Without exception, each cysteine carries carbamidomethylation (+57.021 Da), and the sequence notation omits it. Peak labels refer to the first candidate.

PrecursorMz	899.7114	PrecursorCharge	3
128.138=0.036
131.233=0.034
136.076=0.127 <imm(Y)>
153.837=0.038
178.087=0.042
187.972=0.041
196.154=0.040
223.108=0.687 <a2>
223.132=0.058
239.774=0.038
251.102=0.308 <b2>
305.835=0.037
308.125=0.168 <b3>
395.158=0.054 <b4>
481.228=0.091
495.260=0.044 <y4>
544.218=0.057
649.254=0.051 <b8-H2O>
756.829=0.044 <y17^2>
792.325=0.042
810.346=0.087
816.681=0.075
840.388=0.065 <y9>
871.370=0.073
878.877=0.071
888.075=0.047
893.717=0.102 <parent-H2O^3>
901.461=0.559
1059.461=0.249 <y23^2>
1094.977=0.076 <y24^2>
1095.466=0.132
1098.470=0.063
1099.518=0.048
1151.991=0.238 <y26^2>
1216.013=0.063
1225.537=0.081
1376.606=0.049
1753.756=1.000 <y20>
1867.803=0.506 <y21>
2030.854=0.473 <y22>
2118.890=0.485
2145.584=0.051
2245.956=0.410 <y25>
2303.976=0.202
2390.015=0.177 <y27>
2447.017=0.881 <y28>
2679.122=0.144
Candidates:
#1 SYGSGGASYNPGSHGGYGGGSGGGSSYQGK (confidence 0.90)
Mods: none; Elemental formula: C112H157N35O44; Mass error: +0.0 ppm; Explained intensity: 67%; Protein's organism: Homo sapiens; Precursor neutral mass: 2696.112 Da; Residues whose order the peaks leave open: S1-Y2, P11-S13, H14-S21, G22-S26, Y27-K30

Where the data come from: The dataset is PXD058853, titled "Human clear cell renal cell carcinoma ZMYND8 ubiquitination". Organism(s): Homo sapiens. 293T cells expressing HA- or Flag-tagged ZMYND8, ubiquitin and SPOP; anti-HA/anti-Flag agarose pull-down, SDS elution, trypsin digestion; EASY-nLC 1200 reversed-phase nanoLC, Orbitrap Exploris 480, HCD MS/MS, data-dependent acquisition. Sample conditions: strain: HEK293T; material: cell lysate immunoprecipitate; genotype: overexpression of tagged ZMYND8, ubiquitin and SPOP. Cleavage enzyme: trypsin. The software merged each recognised isotope cluster into one peak at charge 1.